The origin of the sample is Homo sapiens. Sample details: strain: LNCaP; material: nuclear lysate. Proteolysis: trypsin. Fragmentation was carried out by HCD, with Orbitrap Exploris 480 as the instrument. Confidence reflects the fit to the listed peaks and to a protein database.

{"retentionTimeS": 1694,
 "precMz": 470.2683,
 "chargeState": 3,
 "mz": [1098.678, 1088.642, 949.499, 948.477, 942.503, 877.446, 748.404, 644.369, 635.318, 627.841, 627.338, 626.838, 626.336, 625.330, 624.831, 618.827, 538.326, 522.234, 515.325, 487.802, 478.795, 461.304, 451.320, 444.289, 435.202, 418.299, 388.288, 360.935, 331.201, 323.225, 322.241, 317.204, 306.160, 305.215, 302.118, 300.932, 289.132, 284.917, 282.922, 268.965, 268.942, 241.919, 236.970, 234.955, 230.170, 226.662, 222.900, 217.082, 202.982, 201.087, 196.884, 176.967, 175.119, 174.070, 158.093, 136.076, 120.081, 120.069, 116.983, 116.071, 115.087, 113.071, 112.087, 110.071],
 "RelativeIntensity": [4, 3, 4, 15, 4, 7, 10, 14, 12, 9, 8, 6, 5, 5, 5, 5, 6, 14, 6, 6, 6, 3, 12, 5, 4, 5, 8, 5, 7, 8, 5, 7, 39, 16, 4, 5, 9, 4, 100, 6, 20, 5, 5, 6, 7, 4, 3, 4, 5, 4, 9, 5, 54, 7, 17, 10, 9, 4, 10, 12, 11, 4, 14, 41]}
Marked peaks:
175.119 → y1 +R
306.160 → y2 +M
435.202 → y3 +E
522.234 → y4 +S
635.318 → y5 +L
748.404 → y6 +I
877.446 → y7 +E
948.477 → y8 +A
331.201 → b3^2+ +[TMTpro]-RAE
444.289 → b5^2+ +IL
487.802 → b6^2+ +S
158.093 → y1-NH3
289.132 → y2-NH3
515.325 → b2-NH3
644.369 → b3-NH3
478.795 → b6-H2O^2+
112.087 → R-NH3 immonium
305.215 → intact tag
Top hit: [TMTpro]-RAEILSEMR (confident)
Molecular formula: C53[13C]7H106N16[15N]2O18S; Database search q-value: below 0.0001; Protein: 2'-5'-oligoadenylate synthase 3 (OAS3, Q9Y6K5); Species: Homo sapiens; Measured neutral mass: 1407.783 Da